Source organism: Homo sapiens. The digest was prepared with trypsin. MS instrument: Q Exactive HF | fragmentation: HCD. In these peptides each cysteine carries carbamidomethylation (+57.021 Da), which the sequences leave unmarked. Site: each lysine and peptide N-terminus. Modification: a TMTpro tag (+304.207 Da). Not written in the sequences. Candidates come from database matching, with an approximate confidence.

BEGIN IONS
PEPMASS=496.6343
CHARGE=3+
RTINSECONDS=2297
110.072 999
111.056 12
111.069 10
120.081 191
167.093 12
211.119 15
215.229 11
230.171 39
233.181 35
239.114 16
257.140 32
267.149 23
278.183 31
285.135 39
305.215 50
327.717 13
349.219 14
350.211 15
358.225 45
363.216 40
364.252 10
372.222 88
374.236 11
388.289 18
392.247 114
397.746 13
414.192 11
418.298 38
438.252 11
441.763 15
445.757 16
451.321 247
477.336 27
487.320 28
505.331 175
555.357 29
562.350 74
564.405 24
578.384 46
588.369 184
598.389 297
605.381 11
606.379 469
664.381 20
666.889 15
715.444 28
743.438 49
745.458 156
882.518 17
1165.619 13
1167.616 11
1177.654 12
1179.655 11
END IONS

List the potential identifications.
SLTHFFK (confidence 0.99)

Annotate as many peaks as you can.
451.321 is y1 +K; 598.389 is y2 +F; 745.458 is y3 +F; 882.518 is y4 +H; 441.763 is y4²⁺; 392.247 is b1 +S; 505.331 is b2 +L; 606.379 is b3 +T; 743.438 is b4 +H; 372.222 is b4²⁺; 445.757 is b5²⁺ +F; 487.320 is b2-H2O; 588.369 is b3-H2O; 363.216 is b4-H2O²⁺; 364.252 is a1; 477.336 is a2; 578.384 is a3; 715.444 is a4; 211.119 is int(TH-CO); 239.114 is int(TH); 257.140 is int(HF-CO); 285.135 is int(HF); 110.072 is imm H; 120.081 is imm F; 305.215 is tag ion

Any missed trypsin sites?
None were missed.